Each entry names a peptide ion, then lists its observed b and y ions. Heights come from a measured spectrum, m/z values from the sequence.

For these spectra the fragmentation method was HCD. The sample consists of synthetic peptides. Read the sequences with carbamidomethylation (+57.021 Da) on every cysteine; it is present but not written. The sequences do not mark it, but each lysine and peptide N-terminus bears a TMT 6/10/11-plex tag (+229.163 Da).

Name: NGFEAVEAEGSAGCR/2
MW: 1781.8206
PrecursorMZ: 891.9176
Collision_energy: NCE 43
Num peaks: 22
175.119 549 y(1)+
335.150 90 y(2)+
344.213 629 b(1)+
392.171 130 y(3)+
401.235 569 b(2)+
463.208 170 y(4)+
548.303 380 b(3)+
550.240 100 y(5)+
607.262 589 y(6)+
677.346 999 b(4)+
736.304 80 y(7)+
748.383 879 b(5)+
807.341 360 y(8)+
847.451 380 b(6)+
936.384 90 y(9)+
976.494 250 b(7)+
1035.452 80 y(10)+
1047.531 80 b(8)+
1106.490 170 y(11)+
1382.600 50 y(13)+
1439.622 90 y(14)+
1608.716 50 b(14)+

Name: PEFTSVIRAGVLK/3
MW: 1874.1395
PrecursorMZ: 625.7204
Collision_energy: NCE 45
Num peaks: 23
327.223 20 b(1)+
376.276 999 y(1)+
456.266 549 b(2)+
489.360 579 y(2)+
493.340 30 y(7)++
542.874 30 y(8)++
580.337 70 b(8)++
588.428 140 y(3)+
603.334 290 b(3)+
636.914 30 y(10)++
644.367 30 b(10)++
645.450 390 y(4)+
704.382 320 b(4)+
710.448 80 y(11)++
716.487 420 y(5)+
774.969 40 y(12)++
791.414 689 b(5)+
890.482 390 b(6)+
985.672 30 y(7)+
1003.566 120 b(7)+
1171.772 50 y(9)+
1272.820 60 y(10)+
1548.931 90 y(12)+

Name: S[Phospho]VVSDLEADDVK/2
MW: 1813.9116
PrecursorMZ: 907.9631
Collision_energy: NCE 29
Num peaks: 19
376.276 999 y(1)+
397.169 290 b(1)+
475.344 859 y(2)+
590.371 410 y(3)+
595.305 190 b(3)+
705.398 120 y(4)+
776.435 260 y(5)+
797.364 200 b(5)+
905.478 180 y(6)+
910.448 60 b(6)+
1018.562 340 y(7)+
1039.491 50 b(7)+
1133.589 100 y(8)+
1220.621 220 y(9)+
1225.555 90 b(9)+
1319.689 160 y(10)+
1340.582 110 b(10)+
1418.758 110 y(11)+
1439.650 50 b(11)+

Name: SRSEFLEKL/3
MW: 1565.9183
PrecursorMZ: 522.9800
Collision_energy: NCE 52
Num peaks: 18
132.102 87 y(1)+
237.155 536 b(2)++
280.671 159 b(3)++
317.202 348 b(1)+
345.193 999 b(4)++
418.727 217 b(5)++
473.303 159 b(2)+
475.269 58 b(6)++
489.360 521 y(2)+
539.790 130 b(7)++
560.335 101 b(3)+
618.402 463 y(3)+
689.378 290 b(4)+
731.486 116 y(4)+
836.446 130 b(5)+
878.555 43 y(5)+
949.530 43 b(6)+
1078.573 87 b(7)+

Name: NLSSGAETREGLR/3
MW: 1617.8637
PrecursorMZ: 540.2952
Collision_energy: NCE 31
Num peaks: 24
175.119 300 y(1)+
288.203 20 y(2)+
315.688 10 y(5)++
344.213 80 b(1)+
345.224 150 y(3)+
366.212 999 y(6)++
430.733 10 y(7)++
457.297 90 b(2)+
466.251 10 y(8)++
474.267 90 y(4)+
494.762 20 y(9)++
538.278 30 y(10)++
544.329 70 b(3)+
573.309 70 b(9)++
581.794 60 y(11)++
631.361 60 b(4)+
637.831 100 b(10)++
638.336 150 y(12)++
666.341 90 b(11)++
688.383 180 b(5)+
722.883 330 b(12)++
759.420 140 b(6)+
860.458 40 y(7)+
888.462 410 b(7)+

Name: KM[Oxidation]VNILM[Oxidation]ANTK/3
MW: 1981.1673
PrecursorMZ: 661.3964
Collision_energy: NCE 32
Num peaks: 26
294.218 40 b(1)++
367.735 70 b(2)++
376.276 260 y(1)+
405.223 80 y(5)++
417.270 110 b(3)++
461.765 60 y(6)++
474.291 460 b(4)++
477.323 310 y(2)+
530.833 829 b(5)++
587.375 999 b(6)++
591.366 549 y(3)+
660.893 589 b(7)++
662.403 769 y(4)+
696.411 150 b(8)++
734.464 20 b(2)+
753.433 100 b(9)++
803.957 40 b(10)++
809.439 480 y(5)+
833.532 30 b(3)+
922.523 230 y(6)+
947.575 70 b(4)+
1035.607 40 y(7)+
1060.659 80 b(5)+
1149.650 60 y(8)+
1173.743 60 b(6)+
1248.718 10 y(9)+